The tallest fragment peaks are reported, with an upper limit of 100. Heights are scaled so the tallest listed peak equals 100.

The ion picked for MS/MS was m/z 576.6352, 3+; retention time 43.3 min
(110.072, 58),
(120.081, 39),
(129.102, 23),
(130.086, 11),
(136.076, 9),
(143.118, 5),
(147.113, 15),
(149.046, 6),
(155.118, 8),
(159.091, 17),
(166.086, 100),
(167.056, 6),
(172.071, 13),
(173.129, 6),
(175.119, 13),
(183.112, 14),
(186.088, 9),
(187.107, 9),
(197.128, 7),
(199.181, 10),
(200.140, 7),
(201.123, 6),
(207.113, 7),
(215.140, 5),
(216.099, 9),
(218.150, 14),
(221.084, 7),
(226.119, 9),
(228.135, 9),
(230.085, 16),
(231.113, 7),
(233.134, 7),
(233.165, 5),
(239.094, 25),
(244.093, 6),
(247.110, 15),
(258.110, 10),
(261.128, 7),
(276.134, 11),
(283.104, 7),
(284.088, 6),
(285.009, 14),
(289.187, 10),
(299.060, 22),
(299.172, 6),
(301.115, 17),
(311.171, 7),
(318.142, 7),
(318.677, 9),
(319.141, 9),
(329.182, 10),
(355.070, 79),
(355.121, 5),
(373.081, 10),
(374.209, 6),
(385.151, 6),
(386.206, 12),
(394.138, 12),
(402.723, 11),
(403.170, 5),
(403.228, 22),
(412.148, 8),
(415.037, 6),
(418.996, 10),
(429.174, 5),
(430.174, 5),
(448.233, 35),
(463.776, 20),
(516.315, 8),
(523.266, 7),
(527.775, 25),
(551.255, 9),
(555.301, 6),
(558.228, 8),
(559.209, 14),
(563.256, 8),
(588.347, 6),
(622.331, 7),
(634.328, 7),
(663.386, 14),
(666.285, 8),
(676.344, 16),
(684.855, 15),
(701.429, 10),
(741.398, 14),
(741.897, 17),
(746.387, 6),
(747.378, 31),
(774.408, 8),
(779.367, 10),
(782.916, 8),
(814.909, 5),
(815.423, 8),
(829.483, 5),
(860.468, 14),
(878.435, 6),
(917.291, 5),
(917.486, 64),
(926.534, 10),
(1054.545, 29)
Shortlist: {"VM(ox)LTNVHGIALDSWR": "high, 99%"}
Formula: C76H122N22O22S | Bonds covered: 12 of 14 | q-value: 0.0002 | Order taken from the database: N5-V6, S13-W14
Assignments: 110.072 is imm(H), 159.091 is imm(W), 175.119 is y1, 183.112 is b2-CH4SO, 247.110 is b2, 311.171 is int LTN-H2O, 329.182 is int LTN, 448.233 is y3, 527.775 is y9^2+, 555.301 is parent-CH4SO^3+, 563.256 is y4, 634.328 is y11^2+, 676.344 is y5, 684.855 is y12^2+, 741.398 is y13^2+, 741.897 is y13^2+ isotope, 747.378 is y6, 782.916 is y14-CH4SO^2+, 814.909 is y14^2+, 860.468 is y7, 917.486 is y8, 1054.545 is y9

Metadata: The sample was digested using trypsin. The instrument was Q Exactive, and the fragmentation method was HCD.